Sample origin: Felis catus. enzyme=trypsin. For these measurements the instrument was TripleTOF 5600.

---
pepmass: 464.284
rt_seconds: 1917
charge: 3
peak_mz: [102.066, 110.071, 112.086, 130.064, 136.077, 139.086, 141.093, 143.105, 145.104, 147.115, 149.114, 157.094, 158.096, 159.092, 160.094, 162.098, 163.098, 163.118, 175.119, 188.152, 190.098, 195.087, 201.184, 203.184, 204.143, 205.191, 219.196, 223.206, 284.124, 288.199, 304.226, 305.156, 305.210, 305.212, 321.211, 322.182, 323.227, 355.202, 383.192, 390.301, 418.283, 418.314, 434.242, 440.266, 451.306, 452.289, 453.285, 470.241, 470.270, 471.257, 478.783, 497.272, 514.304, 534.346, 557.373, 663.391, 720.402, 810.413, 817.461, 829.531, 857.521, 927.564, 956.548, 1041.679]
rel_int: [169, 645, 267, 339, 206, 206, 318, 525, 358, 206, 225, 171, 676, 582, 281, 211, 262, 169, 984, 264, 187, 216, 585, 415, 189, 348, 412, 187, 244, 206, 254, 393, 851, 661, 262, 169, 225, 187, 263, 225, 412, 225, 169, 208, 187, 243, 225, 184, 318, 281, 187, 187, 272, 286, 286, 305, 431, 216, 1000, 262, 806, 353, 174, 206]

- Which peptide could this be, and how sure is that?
  (itraq8)-IRPGEVLFR
Estimated probability: 0.99

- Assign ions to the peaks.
  y1 at 175.119, y2 at 322.182, y4 at 534.346, y5 at 663.391, y6 at 720.402, y7 at 817.461, b5 at 857.521, y2-NH3 at 305.156, y8-NH3 at 956.548, b2-NH3 at 557.373, a1 at 390.301, internal PGE at 284.124, internal PGEV at 383.192, imm. R-NH3 at 112.086, tag ion at 305.212

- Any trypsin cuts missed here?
  Count: 0.